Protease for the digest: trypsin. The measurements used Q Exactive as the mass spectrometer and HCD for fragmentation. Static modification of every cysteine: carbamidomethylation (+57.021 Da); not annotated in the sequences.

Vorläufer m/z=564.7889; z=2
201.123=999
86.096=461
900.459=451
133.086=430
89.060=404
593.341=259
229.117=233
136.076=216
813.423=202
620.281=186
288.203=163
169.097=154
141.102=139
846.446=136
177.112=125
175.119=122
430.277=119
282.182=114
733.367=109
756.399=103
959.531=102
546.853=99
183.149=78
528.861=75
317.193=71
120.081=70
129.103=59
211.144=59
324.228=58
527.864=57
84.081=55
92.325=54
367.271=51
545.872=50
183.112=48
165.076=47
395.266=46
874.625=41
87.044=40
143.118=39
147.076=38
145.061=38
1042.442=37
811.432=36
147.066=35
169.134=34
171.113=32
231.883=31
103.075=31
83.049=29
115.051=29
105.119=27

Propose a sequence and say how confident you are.
DLSGYYLAAR
Chance of being right: 0.99

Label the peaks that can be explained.
- imm(L/I), 86.10
- imm(Y), 136.08
- SG internal, 145.06
- y1, 175.12
- a2, 201.12
- b2, 229.12
- y3, 317.19
- y4, 430.28
- y5, 593.34
- y6, 756.40
- y7, 813.42
- y8, 900.46
Further peaks fit a co-eluting peptide: APLLLGCDIR/2 at m/z 564.32, with b2 169.10, b3 282.18, y2 288.20, b4 395.27, y5 620.28, y6 733.37, y7 846.45, y8 959.53